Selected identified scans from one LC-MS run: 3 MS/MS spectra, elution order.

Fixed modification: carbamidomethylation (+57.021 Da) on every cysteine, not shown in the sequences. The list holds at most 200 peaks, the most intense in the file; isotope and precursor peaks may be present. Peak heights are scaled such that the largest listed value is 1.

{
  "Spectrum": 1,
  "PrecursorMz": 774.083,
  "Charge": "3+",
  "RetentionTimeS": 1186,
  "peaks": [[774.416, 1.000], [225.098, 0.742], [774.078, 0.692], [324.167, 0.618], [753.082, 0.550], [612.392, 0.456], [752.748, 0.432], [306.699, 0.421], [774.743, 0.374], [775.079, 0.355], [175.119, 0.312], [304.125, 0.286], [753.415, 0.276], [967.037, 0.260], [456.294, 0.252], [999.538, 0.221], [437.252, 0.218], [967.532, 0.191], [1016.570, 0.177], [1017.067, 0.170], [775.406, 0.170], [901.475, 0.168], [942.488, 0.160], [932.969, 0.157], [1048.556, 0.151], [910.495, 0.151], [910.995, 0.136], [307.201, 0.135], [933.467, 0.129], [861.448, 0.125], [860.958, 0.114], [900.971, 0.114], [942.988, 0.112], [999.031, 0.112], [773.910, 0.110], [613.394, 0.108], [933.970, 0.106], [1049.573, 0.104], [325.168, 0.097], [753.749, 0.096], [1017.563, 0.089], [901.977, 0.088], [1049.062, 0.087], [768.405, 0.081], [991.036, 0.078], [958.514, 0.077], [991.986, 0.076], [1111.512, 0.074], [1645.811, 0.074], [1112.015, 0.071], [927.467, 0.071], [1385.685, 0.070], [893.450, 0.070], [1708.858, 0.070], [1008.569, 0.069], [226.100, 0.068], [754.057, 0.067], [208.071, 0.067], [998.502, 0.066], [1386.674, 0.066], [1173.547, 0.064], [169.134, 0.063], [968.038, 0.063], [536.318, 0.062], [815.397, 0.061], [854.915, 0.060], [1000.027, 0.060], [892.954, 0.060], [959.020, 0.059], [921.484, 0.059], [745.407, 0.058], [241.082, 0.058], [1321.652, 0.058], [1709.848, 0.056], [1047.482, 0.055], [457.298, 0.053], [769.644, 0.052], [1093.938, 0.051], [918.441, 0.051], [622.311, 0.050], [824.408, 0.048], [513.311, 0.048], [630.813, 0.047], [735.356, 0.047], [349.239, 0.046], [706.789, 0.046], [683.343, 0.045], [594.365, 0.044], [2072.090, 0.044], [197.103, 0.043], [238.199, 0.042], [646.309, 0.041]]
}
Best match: SHVIVM(+15.99)AATNRPNSVDPALRR, probable, 90%
Peak assignments:
175.119  y1+
612.392  y5+
306.699  y5++
892.954  y16++
942.488  y17++
999.031  y18++
1048.556  y19++
225.098  b2+
324.167  b3+
437.252  b4+
536.318  b5+
683.343  b6+
1708.858  b16+
854.915  b16++
860.958  y16-CH4SO++
910.495  y17-CH4SO++
967.037  y18-CH4SO++
1016.570  y19-CH4SO++
197.103  a2+
752.748  prec-CH4SO+++
768.405  prec-NH3+++
774.078  prec+++
226.100  b2+ 13C
307.201  y5++ 13C
325.168  b3+ 13C
613.394  y5+ 13C
753.082  prec-CH4SO+++ 13C
753.415  prec-CH4SO+++ 13C2
753.749  prec-CH4SO+++ 13C3
774.416  prec+++ 13C
893.450  y16++ 13C
910.995  y17-CH4SO++ 13C
942.988  y17++ 13C
967.532  y18-CH4SO++ 13C
968.038  y18-CH4SO++ 13C2
999.538  y18++ 13C
1017.067  y19-CH4SO++ 13C
1017.563  y19-CH4SO++ 13C2
1049.062  y19++ 13C
1049.573  y19++ 13C2
1709.848  b16+ 13C

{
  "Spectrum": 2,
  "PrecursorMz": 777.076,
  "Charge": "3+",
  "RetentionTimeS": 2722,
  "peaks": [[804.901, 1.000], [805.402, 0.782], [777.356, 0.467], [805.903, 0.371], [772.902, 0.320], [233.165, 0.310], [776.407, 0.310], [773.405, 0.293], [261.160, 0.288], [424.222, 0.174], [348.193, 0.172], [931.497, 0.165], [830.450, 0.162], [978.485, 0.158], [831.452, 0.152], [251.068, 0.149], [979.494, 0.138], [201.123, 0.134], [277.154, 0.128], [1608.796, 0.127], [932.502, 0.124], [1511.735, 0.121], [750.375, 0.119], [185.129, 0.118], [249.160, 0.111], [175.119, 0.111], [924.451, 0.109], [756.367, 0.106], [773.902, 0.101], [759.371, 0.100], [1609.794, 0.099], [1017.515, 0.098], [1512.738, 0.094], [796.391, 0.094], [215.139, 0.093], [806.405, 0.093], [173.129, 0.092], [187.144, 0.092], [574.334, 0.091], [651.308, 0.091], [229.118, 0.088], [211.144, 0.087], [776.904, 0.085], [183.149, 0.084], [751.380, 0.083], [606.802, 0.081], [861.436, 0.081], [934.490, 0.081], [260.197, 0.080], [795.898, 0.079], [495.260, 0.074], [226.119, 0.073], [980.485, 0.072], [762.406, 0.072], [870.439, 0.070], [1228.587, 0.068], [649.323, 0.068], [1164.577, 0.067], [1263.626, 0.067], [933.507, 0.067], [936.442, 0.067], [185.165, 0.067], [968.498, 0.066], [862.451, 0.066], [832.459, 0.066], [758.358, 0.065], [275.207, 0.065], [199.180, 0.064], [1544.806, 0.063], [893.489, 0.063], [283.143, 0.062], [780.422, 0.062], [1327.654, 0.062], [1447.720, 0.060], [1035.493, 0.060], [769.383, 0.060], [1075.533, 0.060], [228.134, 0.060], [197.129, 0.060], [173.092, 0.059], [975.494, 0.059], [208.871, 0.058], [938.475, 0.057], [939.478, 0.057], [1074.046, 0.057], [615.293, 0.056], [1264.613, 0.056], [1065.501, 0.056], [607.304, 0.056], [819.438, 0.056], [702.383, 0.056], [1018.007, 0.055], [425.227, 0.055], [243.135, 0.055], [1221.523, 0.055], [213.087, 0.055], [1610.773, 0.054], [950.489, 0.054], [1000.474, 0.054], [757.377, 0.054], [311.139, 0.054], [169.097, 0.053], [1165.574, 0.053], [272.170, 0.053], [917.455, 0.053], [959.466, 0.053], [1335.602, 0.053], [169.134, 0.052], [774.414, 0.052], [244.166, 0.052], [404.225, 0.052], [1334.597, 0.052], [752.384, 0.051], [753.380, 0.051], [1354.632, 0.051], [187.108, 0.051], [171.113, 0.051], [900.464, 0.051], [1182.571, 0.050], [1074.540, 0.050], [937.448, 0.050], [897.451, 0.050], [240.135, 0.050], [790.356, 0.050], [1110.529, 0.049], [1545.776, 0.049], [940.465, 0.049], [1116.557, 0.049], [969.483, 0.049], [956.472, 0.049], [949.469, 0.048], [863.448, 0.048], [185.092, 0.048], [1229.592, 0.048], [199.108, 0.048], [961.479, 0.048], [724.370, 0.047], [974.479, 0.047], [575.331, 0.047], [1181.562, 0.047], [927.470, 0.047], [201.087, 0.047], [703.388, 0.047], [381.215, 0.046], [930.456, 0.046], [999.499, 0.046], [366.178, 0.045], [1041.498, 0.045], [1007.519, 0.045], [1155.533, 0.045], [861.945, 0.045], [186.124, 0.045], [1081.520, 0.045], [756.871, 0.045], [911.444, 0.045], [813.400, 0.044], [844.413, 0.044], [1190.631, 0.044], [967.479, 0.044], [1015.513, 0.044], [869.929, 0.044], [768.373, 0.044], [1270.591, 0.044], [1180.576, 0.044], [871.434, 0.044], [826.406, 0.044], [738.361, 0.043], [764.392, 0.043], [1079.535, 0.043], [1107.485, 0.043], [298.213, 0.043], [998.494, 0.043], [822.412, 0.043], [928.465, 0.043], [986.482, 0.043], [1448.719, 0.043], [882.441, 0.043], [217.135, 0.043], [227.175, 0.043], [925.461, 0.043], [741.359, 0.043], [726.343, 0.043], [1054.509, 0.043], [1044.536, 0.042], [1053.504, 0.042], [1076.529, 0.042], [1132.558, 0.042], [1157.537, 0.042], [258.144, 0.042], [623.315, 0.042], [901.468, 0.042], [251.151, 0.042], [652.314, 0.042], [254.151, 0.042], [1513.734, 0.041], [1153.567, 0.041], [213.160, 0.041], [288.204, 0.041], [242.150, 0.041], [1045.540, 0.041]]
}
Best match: LFYLALPPSVFM(+15.99)DTSENIKK, probable, 90%
Peak assignments:
275.207  y2+
934.490  y8+
1081.520  y9+
1228.587  y10+
1327.654  y11+
1511.735  y13+
756.367  y13++
1608.796  y14+
804.901  y14++
861.436  y15++
261.160  b2+
424.222  b3+
917.455  y8-NH3+
1017.515  y9-CH4SO+
724.370  y13-CH4SO++
772.902  y14-CH4SO++
795.898  y14-H2O++
796.391  y14-NH3++
233.165  a2+
298.213  int. LAL
348.193  int. YLA
381.215  int. PPSV
495.260  int. FYLA
425.227  b3+ 13C
756.871  y13++ 13C
757.377  y13++ 13C2
773.405  y14-CH4SO++ 13C
773.902  y14-CH4SO++ 13C2
805.402  y14++ 13C
805.903  y14++ 13C2
806.405  y14++ 13C3
861.945  y15++ 13C
862.451  y15++ 13C2
1229.592  y10+ 13C
1512.738  y13+ 13C
1513.734  y13+ 13C2
1609.794  y14+ 13C

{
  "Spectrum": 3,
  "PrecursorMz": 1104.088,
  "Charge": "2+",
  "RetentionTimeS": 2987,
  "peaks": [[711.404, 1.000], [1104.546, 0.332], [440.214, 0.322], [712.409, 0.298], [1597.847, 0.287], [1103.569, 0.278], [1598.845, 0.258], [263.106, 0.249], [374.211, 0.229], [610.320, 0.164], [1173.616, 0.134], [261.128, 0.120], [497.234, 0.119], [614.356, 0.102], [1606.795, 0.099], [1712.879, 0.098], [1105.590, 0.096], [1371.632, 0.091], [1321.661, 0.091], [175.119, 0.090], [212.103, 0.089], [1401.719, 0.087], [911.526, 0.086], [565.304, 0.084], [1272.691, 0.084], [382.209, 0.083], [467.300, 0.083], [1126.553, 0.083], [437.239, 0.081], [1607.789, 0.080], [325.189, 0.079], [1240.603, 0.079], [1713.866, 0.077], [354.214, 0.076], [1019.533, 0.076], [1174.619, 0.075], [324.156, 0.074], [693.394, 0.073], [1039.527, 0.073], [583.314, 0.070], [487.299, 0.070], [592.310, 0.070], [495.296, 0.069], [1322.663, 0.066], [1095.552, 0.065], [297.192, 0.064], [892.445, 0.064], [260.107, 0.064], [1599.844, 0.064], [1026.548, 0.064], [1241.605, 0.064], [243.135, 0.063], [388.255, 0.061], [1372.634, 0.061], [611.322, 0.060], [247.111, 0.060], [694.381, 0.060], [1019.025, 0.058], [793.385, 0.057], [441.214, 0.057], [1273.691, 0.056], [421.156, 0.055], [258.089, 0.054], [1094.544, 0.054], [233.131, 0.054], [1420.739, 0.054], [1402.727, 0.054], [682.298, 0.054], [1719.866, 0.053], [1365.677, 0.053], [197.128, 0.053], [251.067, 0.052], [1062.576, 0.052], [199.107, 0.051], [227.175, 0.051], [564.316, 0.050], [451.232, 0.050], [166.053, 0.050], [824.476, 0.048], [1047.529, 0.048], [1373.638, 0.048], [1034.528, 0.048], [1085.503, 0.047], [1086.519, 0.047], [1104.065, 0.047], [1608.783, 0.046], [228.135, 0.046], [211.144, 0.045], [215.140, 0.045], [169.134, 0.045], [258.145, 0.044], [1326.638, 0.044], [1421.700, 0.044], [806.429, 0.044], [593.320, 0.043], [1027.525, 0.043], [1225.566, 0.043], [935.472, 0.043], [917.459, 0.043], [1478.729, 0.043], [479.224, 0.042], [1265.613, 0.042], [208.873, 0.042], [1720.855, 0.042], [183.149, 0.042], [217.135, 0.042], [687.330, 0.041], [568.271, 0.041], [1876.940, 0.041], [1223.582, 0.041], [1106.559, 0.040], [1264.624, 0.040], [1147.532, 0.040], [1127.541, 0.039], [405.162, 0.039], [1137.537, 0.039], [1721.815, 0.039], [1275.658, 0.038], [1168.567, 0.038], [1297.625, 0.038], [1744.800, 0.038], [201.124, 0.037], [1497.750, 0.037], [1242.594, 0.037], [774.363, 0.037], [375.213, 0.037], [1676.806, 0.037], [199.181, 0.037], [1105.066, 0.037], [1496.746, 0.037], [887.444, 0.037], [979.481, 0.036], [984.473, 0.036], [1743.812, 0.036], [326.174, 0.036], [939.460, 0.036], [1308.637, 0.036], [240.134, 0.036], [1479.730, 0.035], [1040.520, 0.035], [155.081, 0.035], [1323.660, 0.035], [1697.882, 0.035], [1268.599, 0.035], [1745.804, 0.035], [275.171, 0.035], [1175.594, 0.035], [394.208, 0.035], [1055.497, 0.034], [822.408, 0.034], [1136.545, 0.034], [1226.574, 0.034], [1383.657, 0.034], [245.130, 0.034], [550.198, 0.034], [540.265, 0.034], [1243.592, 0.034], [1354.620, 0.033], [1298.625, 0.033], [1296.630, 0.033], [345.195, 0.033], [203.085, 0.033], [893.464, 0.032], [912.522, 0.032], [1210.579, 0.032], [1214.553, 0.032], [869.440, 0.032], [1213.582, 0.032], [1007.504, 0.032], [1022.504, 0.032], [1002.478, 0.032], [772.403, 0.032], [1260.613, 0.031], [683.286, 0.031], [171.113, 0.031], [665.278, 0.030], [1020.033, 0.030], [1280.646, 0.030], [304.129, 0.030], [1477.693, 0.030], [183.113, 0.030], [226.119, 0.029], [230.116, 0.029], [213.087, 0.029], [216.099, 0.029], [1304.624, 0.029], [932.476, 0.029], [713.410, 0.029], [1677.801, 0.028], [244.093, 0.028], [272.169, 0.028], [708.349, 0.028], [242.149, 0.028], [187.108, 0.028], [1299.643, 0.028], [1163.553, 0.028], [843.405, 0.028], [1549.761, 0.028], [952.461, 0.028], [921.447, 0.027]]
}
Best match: LGPGGLDPVEVFDSLPPELQK, confident, 99%
Peak assignments:
275.171  y2+
388.255  y3+
614.356  y5+
711.404  y6+
824.476  y7+
911.526  y8+
1026.548  y9+
1173.616  y10+
1272.691  y11+
1401.719  y12+
1597.847  y14+
1712.879  y15+
1019.025  y19++
1047.529  y20++
171.113  b2+
325.189  b4+
382.209  b5+
495.296  b6+
610.320  b7+
806.429  b9+
935.472  b10+
1296.630  b13+
1383.657  b14+
1496.746  b15+
258.145  y2-NH3+
693.394  y6-H2O+
694.381  y6-NH3+
592.310  b7-H2O+
917.459  b10-H2O+
1365.677  b14-H2O+
1478.729  b15-H2O+
297.192  a4+
354.214  a5+
467.300  a6+
1095.552  prec-NH3++
212.103  int. GPG
228.135  int. GGL
324.156  int. PPE
326.174  int. LDP
437.239  int. LPPE
440.214  int. PGGLD
687.330  int. PVEVFD
441.214  int. PGGLD 13C
611.322  b7+ 13C
712.409  y6+ 13C
713.410  y6+ 13C2
912.522  y8+ 13C
1019.533  y19++ 13C
1020.033  y19++ 13C2
1174.619  y10+ 13C
1273.691  y11+ 13C
1297.625  b13+ 13C
1298.625  b13+ 13C2
1402.727  y12+ 13C
1479.730  b15-H2O+ 13C
1497.750  b15+ 13C
1598.845  y14+ 13C
1599.844  y14+ 13C2

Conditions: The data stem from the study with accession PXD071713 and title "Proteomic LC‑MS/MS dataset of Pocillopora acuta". The sample was taken from Pocillopora acuta. Experimental condition: material: whole larvae (pool of 10); time: planula larva. Protease used: trypsin. Data were collected with HCD fragmentation on Q Exactive HF.